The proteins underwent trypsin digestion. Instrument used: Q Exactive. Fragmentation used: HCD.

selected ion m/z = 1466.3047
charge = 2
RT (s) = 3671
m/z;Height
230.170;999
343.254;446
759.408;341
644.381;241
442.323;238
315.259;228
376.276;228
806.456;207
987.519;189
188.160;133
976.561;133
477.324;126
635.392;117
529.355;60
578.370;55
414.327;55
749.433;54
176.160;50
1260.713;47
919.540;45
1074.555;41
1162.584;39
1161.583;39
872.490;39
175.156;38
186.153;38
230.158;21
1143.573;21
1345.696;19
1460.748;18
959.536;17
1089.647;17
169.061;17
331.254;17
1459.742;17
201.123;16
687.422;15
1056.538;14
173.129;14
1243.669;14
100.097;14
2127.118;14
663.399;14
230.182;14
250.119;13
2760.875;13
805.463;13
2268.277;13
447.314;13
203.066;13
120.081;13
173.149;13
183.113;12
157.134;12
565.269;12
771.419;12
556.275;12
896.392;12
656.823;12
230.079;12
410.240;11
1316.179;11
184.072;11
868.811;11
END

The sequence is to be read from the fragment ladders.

Taking the precursor at m/z 1466.3047 with its charge of 2+, we get a neutral mass of 2930.595 Da.

The y ions, taken from the C-terminus, build up from water plus a proton (19.018):
y1 376.276: +357.258 = K(+229.16)
y2 477.324: +101.048 = T
y3 578.370: +101.046 = T
y4 635.392: +57.022 = G
y5 749.433: +114.041 = N
y6 806.456: +57.023 = G
y7 919.540: +113.084 = L/I
y8 976.561: +57.021 = G
y9 1089.647: +113.086 = L/I
y11 1260.713: +171.066 = perhaps G + N (order unknown)
What is left from the last y ion to MH+: 1670.89 = residues left unassigned

We read the b series from the N-terminus, starting from a proton (1.007):
b1 343.254: +342.247 = L/I with the terminal +229.16
b2 442.323: +99.069 = V
b3 529.355: +87.032 = S
b4 644.381: +115.026 = D
b5 759.408: +115.027 = D
b6 872.490: +113.082 = L/I
b7 987.519: +115.029 = D
b8 1074.555: +87.036 = S
b9 1161.583: +87.028 = S
b11 1345.696: +184.113 = perhaps A + L/I (order unknown)
b12 1459.742: +114.046 = N

Given the precursor mass, the b ion at 1459.742 and the y ion at 1260.713 break bonds that are 212.15 apart: perhaps L/I + V (order unknown)

The steps fix [TMT6plex]-LVSDDLDSS(184.113 Da)N(212.15 Da)(171.066 Da)LGLGNGTTK[TMT6plex], where a mass stands for residues that they leave open. L stands for leucine or isoleucine, which have the same mass.

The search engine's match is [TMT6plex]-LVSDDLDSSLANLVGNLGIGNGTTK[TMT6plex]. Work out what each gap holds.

LA weighs 184.121, for the gap of 184.113.
LV weighs 212.152, for the gap of 212.15.
GN weighs 171.064, for the gap of 171.066.
Its calculated mass is 2930.597 Da, and the precursor gives 2930.595.

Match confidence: 0.99
Explained peaks:
173.129,internal-SL-CO
183.113,internal-SL-H2O
201.123,internal-SL
203.066,internal-SD
230.170,whole tag
315.259,a1
343.254,b1
376.276,y1
414.327,a2
442.323,b2
477.324,y2
529.355,b3
578.370,y3
635.392,y4
644.381,b4
749.433,y5
759.408,b5
806.456,y6
872.490,b6
919.540,y7
959.536,y8-NH3
976.561,y8
987.519,b7
1056.538,b8-H2O
1074.555,b8
1089.647,y9
1143.573,b9-H2O
1161.583,b9
1162.584,b9 13C
1260.713,y11
1345.696,b11
1459.742,b12
1460.748,b12 13C